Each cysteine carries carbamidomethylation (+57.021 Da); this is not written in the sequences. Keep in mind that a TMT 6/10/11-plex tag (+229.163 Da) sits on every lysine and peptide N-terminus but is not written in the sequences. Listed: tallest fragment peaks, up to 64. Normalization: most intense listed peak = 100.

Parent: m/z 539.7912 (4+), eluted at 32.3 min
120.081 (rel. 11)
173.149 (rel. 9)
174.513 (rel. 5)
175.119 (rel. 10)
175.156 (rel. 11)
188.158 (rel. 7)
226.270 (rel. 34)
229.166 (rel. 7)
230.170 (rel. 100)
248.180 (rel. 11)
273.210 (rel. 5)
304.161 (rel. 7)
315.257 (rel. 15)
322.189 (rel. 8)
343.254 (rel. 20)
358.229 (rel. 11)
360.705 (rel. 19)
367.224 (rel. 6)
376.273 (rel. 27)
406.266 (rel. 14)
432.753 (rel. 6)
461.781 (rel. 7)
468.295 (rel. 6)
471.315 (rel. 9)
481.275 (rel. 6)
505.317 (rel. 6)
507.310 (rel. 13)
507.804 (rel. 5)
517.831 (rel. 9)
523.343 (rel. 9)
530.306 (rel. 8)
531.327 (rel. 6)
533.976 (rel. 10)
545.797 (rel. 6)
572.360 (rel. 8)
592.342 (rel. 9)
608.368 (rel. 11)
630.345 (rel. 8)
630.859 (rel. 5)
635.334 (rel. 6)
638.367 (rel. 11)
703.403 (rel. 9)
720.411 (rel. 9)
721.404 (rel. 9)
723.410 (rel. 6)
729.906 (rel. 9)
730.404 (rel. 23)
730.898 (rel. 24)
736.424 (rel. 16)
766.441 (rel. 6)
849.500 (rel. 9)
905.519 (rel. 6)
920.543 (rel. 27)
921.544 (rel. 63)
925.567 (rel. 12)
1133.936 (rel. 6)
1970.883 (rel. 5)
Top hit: QPHQIQENSVQDFK (99%)
Error: -3.3 ppm
Cleavages seen: 9 of 13
Taxon: Homo sapiens
Marked peaks: 120.08 is F immonium | 230.17 is whole tag | 358.23 is b1 | 360.71 is b4(2+) | 376.27 is y1 | 481.28 is b6(2+) | 523.34 is y2 | 545.80 is b7(2+) | 592.34 is b3 | 638.37 is y3 | 720.41 is b4 | 766.44 is y4

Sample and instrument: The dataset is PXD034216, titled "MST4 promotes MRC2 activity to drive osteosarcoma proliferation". Sample source (organism): Homo sapiens. The sample: strain: SaOS-2; material: osteosarcoma cells; tmt mix: MST4 overexpression and empty vector control, three replicates each. Proteins were digested with trypsin. Acquisition details: instrument Orbitrap Fusion, fragmentation HCD.